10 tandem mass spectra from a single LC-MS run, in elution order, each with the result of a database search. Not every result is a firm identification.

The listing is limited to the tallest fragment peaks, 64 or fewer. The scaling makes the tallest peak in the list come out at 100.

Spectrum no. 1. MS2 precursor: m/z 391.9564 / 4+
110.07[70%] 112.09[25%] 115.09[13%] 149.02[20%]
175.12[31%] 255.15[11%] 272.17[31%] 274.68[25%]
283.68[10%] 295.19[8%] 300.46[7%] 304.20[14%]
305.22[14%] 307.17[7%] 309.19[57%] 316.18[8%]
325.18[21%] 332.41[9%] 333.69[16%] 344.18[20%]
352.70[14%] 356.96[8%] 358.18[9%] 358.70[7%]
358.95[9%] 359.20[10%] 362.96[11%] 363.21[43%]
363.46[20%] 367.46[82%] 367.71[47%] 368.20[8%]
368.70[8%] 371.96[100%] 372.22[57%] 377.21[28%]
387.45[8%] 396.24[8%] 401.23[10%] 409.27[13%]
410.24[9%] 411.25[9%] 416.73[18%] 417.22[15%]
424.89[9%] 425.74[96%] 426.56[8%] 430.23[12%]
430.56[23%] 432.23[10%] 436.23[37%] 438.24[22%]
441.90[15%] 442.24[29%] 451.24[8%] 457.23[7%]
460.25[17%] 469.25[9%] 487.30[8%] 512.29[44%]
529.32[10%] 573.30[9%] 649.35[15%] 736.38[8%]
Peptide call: [TMTpro]-SRS[Phospho]PSHTRPR
Certainty: 98%
Formula: C55[13C]7H107N22[15N]2O21P
Theoretical neutral mass: 1563.7956 Da
Order taken from the database: S1-R2, T7-R8
Fragment annotation: 175.12 = y1 +R, 272.17 = y2 +P, 529.32 = y4 +TR, 333.69 = y5²⁺ +H, 377.21 = y6²⁺ +S, 425.74 = y7²⁺ +P, 274.68 = b2²⁺ +[TMTpro]-SR, 358.18 = b3²⁺ +S[Phospho], 255.15 = y2-NH3, 411.25 = y3-NH3, 512.29 = y4-NH3, 649.35 = y5-NH3, 325.18 = y5-NH3²⁺, 736.38 = y6-NH3, 368.20 = y6-H2O²⁺, 368.70 = y6-NH3²⁺, 416.73 = y7-H2O²⁺, 417.22 = y7-NH3²⁺, 460.25 = y8-H3PO4²⁺, 309.19 = b3-H3PO4²⁺, 401.23 = b5-H3PO4²⁺, 367.46 = parent-H3PO4⁴⁺, 387.45 = parent-H2O⁴⁺, 110.07 = imm. H, 112.09 = imm. R-NH3, 305.22 = whole tag, 367.71 = parent-H3PO4⁴⁺ iso1

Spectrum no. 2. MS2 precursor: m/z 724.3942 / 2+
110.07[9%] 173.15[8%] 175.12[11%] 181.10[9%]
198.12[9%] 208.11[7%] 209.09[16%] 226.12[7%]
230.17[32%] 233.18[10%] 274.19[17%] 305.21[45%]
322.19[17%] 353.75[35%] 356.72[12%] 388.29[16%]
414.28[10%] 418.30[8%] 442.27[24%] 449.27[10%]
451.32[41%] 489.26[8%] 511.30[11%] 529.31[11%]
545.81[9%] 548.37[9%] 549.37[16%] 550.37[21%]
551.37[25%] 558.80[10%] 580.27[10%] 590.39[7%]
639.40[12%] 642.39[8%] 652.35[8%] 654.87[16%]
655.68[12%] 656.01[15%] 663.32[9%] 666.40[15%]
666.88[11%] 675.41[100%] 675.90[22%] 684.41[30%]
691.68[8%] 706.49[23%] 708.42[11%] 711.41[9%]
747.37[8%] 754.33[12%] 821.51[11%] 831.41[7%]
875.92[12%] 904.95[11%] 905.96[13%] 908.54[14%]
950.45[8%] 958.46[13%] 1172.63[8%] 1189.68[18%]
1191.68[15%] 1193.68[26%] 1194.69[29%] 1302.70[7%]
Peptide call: [TMTpro]-HSLS[Phospho]STK[TMTpro]
Certainty: 90%
Formula: C47[13C]14H105N12[15N]4O21P
Theoretical neutral mass: 1446.7729 Da
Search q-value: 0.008
Order taken from the database: S5-T6
Fragment annotation: 451.32 = y1 +K[TMTpro], 639.40 = y3 +ST, 442.27 = b1 +[TMTpro]-H, 529.31 = b2 +S, 642.39 = b3 +L, 708.42 = y4-H3PO4, 821.51 = y5-H3PO4, 908.54 = y6-H3PO4, 511.30 = b2-H2O, 711.41 = b4-H3PO4, 414.28 = a1, 675.41 = parent-H3PO4²⁺, 110.07 = imm. H, 305.21 = whole tag

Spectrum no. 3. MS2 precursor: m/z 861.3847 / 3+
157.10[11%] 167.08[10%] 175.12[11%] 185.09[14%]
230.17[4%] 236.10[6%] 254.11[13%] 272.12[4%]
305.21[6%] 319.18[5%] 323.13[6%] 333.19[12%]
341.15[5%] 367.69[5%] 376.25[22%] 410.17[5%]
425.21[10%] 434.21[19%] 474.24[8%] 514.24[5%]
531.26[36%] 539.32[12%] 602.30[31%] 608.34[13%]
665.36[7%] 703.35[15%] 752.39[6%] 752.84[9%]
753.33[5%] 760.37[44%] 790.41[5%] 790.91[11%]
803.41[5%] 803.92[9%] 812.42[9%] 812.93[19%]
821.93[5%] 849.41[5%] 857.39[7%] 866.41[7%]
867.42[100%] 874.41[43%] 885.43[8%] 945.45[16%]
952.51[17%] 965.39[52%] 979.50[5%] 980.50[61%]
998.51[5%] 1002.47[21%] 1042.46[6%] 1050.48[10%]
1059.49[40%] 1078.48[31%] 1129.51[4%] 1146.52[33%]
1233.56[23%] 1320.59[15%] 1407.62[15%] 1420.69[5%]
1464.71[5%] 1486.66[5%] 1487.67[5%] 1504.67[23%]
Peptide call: [TMTpro]-AYS[Phospho]GSDLPSSSSGGANGTAGGGGGAR
Certainty: 85%
Alternative assignments: [TMTpro]-AYSGS[Phospho]DLPSSSSGGANGTAGGGGGAR, probability 10%
Localization is not certain.
Formula: C94[13C]7H162N31[15N]2O44P
Theoretical neutral mass: 2581.1367 Da
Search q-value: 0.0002
Order taken from the database: S3-D6, G21-A25
Fragment annotation (best match): 175.12 = y1 +R, 474.24 = y6, 531.26 = y7 +G, 602.30 = y8 +A, 703.35 = y9 +T, 760.37 = y10 +G, 874.41 = y11 +N, 945.45 = y12 +A, 1002.47 = y13 +G, 1059.49 = y14 +G, 1146.52 = y15 +S, 1233.56 = y16 +S, 1320.59 = y17 +S, 1407.62 = y18 +S, 1504.67 = y19 +P, 752.84 = y19²⁺, 376.25 = b1 +[TMTpro]-A, 539.32 = b2 +Y, 965.39 = b6, 1078.48 = b7 +L, 514.24 = y7-NH3, 857.39 = y11-NH3, 1042.46 = y14-NH3, 1129.51 = y15-NH3, 1486.66 = y19-H2O, 608.34 = b3-H3PO4, 665.36 = b4-H3PO4, 752.39 = b5-H3PO4, 867.42 = b6-H3PO4, 980.50 = b7-H3PO4, 1050.48 = a7, 157.10 = internal PS-CO, 167.08 = internal PS-H2O, 185.09 = internal PS, 254.11 = internal PSS-H2O, 272.12 = internal PSS, 305.21 = whole tag, 1487.67 = y19-H2O iso1

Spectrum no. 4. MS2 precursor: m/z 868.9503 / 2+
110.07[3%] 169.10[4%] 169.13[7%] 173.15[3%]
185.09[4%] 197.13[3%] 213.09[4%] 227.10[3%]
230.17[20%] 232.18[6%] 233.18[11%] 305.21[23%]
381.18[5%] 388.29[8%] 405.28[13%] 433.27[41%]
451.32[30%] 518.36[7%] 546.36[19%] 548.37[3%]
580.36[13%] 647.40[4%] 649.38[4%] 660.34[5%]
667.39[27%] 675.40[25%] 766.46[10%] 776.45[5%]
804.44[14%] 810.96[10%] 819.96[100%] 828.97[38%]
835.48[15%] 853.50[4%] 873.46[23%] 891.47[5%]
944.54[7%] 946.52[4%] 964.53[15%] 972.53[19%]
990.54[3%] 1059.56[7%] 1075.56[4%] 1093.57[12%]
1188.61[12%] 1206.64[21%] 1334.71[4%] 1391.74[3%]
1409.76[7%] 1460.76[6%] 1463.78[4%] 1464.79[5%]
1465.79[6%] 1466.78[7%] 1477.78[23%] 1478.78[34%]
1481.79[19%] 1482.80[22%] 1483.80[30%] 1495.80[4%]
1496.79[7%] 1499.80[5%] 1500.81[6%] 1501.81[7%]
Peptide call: [TMTpro]-QLEES[Phospho]VSEK[TMTpro]
Certainty: 90%
Alternative assignments: [TMTpro]-QLEESVS[Phospho]EK[TMTpro], probability 5%
Localization is not certain.
Formula: C59[13C]14H124N13[15N]4O28P
Theoretical neutral mass: 1735.8890 Da
Order taken from the database: none
Fragment annotation (best match): 451.32 = y1 +K[TMTpro], 580.36 = y2 +E, 667.39 = y3 +S, 766.46 = y4 +V, 433.27 = b1 +[TMTpro]-Q, 546.36 = b2 +L, 675.40 = b3 +E, 804.44 = b4 +E, 649.38 = y3-H2O, 835.48 = y5-H3PO4, 964.53 = y6-H3PO4, 1093.57 = y7-H3PO4, 1206.64 = y8-H3PO4, 873.46 = b5-H3PO4, 972.53 = b6-H3PO4, 1059.56 = b7-H3PO4, 1188.61 = b8-H3PO4, 405.28 = a1, 518.36 = a2, 647.40 = a3, 776.45 = a4, 819.96 = parent-H3PO4²⁺, 305.21 = whole tag

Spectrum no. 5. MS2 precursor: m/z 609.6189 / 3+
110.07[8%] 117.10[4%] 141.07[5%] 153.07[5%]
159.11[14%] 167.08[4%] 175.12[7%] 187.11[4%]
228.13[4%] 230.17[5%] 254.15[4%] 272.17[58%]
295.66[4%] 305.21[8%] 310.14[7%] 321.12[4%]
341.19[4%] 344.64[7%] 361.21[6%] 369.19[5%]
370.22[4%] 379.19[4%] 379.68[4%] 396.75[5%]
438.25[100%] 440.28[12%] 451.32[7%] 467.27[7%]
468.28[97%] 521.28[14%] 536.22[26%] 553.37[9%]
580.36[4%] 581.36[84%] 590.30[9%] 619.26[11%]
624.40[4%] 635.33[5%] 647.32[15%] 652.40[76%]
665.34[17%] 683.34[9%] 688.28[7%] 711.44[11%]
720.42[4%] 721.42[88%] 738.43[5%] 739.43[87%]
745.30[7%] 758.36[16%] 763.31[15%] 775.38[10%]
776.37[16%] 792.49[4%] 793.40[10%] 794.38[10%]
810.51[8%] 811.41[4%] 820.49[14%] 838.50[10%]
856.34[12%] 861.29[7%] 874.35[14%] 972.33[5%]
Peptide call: [TMTpro]-YIASVQGST[Phospho]PS[Phospho]PR
Certainty: 98%
Formula: C67[13C]7H122N18[15N]2O29P2
Theoretical neutral mass: 1825.8337 Da
Order taken from the database: G7-T9, P10-S11
Fragment annotation: 175.12 = y1 +R, 272.17 = y2 +P, 536.22 = y4 +PS[Phospho], 861.29 = y7 +GST[Phospho], 468.28 = b1 +[TMTpro]-Y, 581.36 = b2 +I, 652.40 = b3 +A, 739.43 = b4 +S, 838.50 = b5 +V, 341.19 = y3-H3PO4, 438.25 = y4-H3PO4, 619.26 = y5-H3PO4, 310.14 = y5-H3PO4²⁺, 763.31 = y7-H3PO4, 972.33 = y8-NH3, 721.42 = b4-H2O, 820.49 = b5-H2O, 440.28 = a1, 553.37 = a2, 624.40 = a3, 711.44 = a4, 810.51 = a5, 159.11 = internal SV-CO, 187.11 = internal SV, 228.13 = internal VQ, 305.21 = whole tag

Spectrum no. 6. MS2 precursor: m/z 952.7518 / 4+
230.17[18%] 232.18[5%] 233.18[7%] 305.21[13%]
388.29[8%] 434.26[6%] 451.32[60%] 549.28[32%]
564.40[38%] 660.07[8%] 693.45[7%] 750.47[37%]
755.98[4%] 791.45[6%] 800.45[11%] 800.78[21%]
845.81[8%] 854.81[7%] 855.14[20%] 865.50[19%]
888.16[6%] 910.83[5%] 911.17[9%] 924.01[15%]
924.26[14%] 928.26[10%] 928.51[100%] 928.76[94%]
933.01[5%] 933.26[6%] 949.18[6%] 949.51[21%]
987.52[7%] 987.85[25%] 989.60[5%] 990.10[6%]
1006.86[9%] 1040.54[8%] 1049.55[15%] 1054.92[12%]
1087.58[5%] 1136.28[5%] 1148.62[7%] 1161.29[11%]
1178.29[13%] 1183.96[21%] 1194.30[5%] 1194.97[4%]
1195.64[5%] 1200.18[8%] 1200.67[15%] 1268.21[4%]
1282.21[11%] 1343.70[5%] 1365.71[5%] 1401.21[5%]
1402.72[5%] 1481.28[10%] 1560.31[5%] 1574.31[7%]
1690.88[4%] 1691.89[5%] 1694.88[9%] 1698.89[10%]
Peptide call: [TMTpro]-EDK[TMTpro]PK[TMTpro]PVRDEYEYVS[Phospho]DDGELK[TMTpro]
Certainty: 98%
Formula: C141[13C]28H268N31[15N]8O56P
Theoretical neutral mass: 3806.9762 Da
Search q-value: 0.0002
Order taken from the database: K3-K5, P6-D9, E10-E12, V14-D16
Fragment annotation: 451.32 = y1 +K[TMTpro], 564.40 = y2 +L, 693.45 = y3 +E, 750.47 = y4 +G, 865.50 = y5 +D, 434.26 = b1 +[TMTpro]-E, 549.28 = b2 +D, 755.98 = b5²⁺ +K[TMTpro]PK[TMTpro], 989.60 = b9²⁺, 660.07 = b9³⁺, 1200.18 = b12²⁺ +EYE, 800.45 = b12³⁺, 854.81 = b13³⁺ +Y, 1049.55 = y7-H3PO4, 1148.62 = y8-H3PO4, 928.26 = parent-H3PO4⁴⁺, 305.21 = whole tag, 800.78 = b12³⁺ iso1, 855.14 = b13³⁺ iso1, 990.10 = b9²⁺ iso1, 1200.67 = b12²⁺ iso1

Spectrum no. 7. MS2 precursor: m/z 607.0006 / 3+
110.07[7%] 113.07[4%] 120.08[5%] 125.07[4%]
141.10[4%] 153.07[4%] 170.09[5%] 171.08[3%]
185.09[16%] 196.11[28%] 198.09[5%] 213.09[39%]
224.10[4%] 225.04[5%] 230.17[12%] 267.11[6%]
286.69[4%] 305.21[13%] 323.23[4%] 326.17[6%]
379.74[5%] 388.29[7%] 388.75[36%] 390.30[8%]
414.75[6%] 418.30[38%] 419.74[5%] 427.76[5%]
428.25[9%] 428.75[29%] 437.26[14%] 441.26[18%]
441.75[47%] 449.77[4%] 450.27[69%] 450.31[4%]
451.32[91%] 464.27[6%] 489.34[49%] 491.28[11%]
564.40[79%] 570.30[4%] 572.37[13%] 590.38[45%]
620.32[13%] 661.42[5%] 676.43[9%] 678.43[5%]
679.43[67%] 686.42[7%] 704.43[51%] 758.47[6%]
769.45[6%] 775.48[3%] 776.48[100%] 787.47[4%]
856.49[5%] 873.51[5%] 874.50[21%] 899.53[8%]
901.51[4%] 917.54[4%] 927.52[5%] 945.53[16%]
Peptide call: [TMTpro]-LATNTS[Phospho]APDLK[TMTpro]
Certainty: 60%
Alternative assignments: [TMTpro]-LATNT[Phospho]SAPDLK[TMTpro], probability 40%
Localization is not certain.
Fragment annotation (best match): 451.32 = y1 +K[TMTpro], 564.40 = y2 +L, 679.43 = y3 +D, 776.48 = y4 +P, 388.75 = y4²⁺, 418.30 = b1 +[TMTpro]-L, 489.34 = b2 +A, 590.38 = b3 +T, 704.43 = b4 +N, 661.42 = y3-H2O, 758.47 = y4-H2O, 379.74 = y4-H2O²⁺, 572.37 = b3-H2O, 686.42 = b4-H2O, 787.47 = b5-H2O, 874.50 = b6-H3PO4, 945.53 = b7-H3PO4, 390.30 = a1, 676.43 = a4, 185.09 = internal PD-CO, 213.09 = internal PD, 326.17 = internal PDL, 305.21 = whole tag

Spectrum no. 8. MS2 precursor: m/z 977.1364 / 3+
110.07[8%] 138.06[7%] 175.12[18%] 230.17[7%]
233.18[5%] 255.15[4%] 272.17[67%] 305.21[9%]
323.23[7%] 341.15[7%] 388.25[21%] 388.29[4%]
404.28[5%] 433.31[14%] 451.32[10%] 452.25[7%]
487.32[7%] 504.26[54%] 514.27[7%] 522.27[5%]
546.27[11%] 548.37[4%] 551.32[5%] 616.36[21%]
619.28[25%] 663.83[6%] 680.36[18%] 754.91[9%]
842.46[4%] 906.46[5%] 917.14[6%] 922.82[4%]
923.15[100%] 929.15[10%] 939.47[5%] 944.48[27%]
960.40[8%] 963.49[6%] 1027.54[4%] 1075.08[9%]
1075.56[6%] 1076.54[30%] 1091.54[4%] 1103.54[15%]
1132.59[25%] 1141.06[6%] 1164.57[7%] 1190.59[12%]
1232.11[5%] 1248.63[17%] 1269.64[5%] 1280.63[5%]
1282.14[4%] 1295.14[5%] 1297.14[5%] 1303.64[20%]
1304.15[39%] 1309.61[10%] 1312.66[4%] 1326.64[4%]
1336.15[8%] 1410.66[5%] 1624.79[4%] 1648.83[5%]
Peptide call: [TMTpro]-M[Oxidation]VEPENAVTITPLRPEDDYS[Phospho]PR
Certainty: 99%
Formula: C117[13C]7H199N30[15N]2O45PS
Theoretical neutral mass: 2928.3901 Da
Order taken from the database: P4-E5, N6-A7, T9-D18, Y19-S20
Fragment annotation: 175.12 = y1 +R, 272.17 = y2 +P, 452.25 = b1 +[TMTpro]-M[Oxidation], 551.32 = b2 +V, 680.36 = b3 +E, 906.46 = b5 +PE, 1091.54 = b7 +NA, 1190.59 = b8 +V, 1164.57 = b18²⁺, 255.15 = y2-NH3, 504.26 = y4-H3PO4, 619.28 = y5-H3PO4, 960.40 = y8-H3PO4, 1326.64 = y11-H3PO4, 663.83 = y11-H3PO4²⁺, 963.49 = y17-H3PO4²⁺, 1076.54 = y19-H3PO4²⁺, 1141.06 = y20-H3PO4²⁺, 487.32 = b2-CH4SO, 616.36 = b3-CH4SO, 842.46 = b5-CH4SO, 1027.54 = b7-CH4SO, 1280.63 = b20-H3PO4²⁺, 944.48 = parent-H3PO4³⁺, 341.15 = internal PEN, 305.21 = whole tag

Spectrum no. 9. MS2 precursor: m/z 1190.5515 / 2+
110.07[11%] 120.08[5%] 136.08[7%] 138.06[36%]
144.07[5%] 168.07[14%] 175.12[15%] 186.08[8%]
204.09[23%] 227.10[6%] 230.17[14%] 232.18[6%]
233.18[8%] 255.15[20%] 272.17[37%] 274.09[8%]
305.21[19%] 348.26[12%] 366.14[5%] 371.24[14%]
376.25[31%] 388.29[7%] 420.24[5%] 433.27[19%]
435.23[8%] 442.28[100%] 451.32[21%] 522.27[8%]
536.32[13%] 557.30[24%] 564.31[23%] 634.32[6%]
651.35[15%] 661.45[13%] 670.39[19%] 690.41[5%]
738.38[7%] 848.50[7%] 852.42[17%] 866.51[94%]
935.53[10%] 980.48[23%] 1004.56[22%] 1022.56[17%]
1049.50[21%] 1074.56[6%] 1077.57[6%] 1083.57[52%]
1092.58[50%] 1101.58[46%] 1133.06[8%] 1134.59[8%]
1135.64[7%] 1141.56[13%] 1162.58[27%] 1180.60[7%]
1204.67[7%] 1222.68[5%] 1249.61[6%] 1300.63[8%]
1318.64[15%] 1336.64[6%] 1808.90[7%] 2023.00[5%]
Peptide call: [TMTpro]-AGMSSNQS[Phospho]ISS[Phospho]PVLDAVPR
Certainty: 98%
Formula: C87[13C]7H161N25[15N]2O38P2S
Theoretical neutral mass: 2379.0867 Da
Order taken from the database: S8-S11, P12-V13
Fragment annotation: 175.12 = y1 +R, 272.17 = y2 +P, 371.24 = y3 +V, 442.28 = y4 +A, 557.30 = y5 +D, 670.39 = y6 +L, 866.51 = y8 +PV, 376.25 = b1 +[TMTpro]-A, 433.27 = b2 +G, 564.31 = b3 +M, 651.35 = b4 +S, 738.38 = b5 +S, 852.42 = b6 +N, 980.48 = b7 +Q, 255.15 = y2-NH3, 848.50 = y8-H2O, 935.53 = y9-H3PO4, 1022.56 = y10-H3PO4, 1135.64 = y11-H3PO4, 1049.50 = b8-H3PO4, 1162.58 = b9-H3PO4, 1249.61 = b10-H3PO4, 348.26 = a1, 536.32 = a3, 1141.56 = parent-H3PO4²⁺, 305.21 = whole tag

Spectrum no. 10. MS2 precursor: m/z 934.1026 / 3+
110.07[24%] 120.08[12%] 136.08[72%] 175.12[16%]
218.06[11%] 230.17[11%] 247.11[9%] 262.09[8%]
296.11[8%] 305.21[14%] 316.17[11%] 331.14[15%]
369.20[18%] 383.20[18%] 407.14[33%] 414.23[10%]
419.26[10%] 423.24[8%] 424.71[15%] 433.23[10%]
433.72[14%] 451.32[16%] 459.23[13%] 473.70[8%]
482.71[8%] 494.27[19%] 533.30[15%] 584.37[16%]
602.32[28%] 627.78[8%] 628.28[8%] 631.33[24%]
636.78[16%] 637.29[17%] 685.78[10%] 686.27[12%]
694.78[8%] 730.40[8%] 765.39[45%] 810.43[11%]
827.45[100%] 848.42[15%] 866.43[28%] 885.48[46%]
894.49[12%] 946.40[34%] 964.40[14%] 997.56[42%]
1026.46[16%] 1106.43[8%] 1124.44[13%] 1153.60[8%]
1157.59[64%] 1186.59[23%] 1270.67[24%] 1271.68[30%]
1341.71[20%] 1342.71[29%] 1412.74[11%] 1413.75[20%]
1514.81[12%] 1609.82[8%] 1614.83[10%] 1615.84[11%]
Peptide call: [TMTpro]-NNS[Phospho]YTC[Carbamidomethyl]YTAAIC[Carbamidomethyl]GLPVHATFR
Certainty: 99%
Formula: C113[13C]7H184N31[15N]2O38PS2
Theoretical neutral mass: 2799.2835 Da
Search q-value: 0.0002
Order taken from the database: S3-T5, Y7-T8, G13-L14, T19-F20
Fragment annotation: 175.12 = y1 +R, 423.24 = y3 +TF, 494.27 = y4 +A, 631.33 = y5 +H, 316.17 = y5²⁺, 730.40 = y6 +V, 827.45 = y7 +P, 414.23 = y7²⁺, 997.56 = y9 +GL, 1157.59 = y10 +C[Carbamidomethyl], 1270.67 = y11 +I, 1341.71 = y12 +A, 1412.74 = y13 +A, 419.26 = b1 +[TMTpro]-N, 533.30 = b2 +N, 964.40 = b5 +S[Phospho]YT, 1124.44 = b6 +C[Carbamidomethyl], 810.43 = y7-NH3, 602.32 = b3-H3PO4, 765.39 = b4-H3PO4, 866.43 = b5-H3PO4, 946.40 = b5-H2O, 1026.46 = b6-H3PO4, 1106.43 = b6-H2O, 218.06 = internal C[Carbamidomethyl]G, 262.09 = internal TC[Carbamidomethyl], 331.14 = internal IC[Carbamidomethyl]G, 110.07 = imm. H, 120.08 = imm. F, 136.08 = imm. Y, 305.21 = whole tag, 1271.68 = y11 iso1, 1342.71 = y12 iso1

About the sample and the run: Species of origin: Homo sapiens. The study asks how 3D spheroid culture, which mimics malignant peritoneal effusion, changes the proteome and phosphoproteome of high grade endometrial carcinoma cells, and whether the kinase MAPK14 (p38a) is needed for these changes. Wild type and MAPK14 knockout HEC-50B cells were grown as 2D monolayers or 3D spheroids for 12 days in biological triplicate, then TMTpro 16plex labelled and pooled. These runs are the phosphopeptide-enriched fractions of the pooled plex. Conditions of this sample: strain: HEC-50B; material: cells; time: 12 days culture; extract: phosphopeptides (Fe-NTA enrichment); mixed conditions: wild type and MAPK14 knockout, 2D monolayer and 3D spheroid; fraction: 1. Proteolysis: trypsin. Fragmentation by HCD; spectra measured on Orbitrap Exploris 480.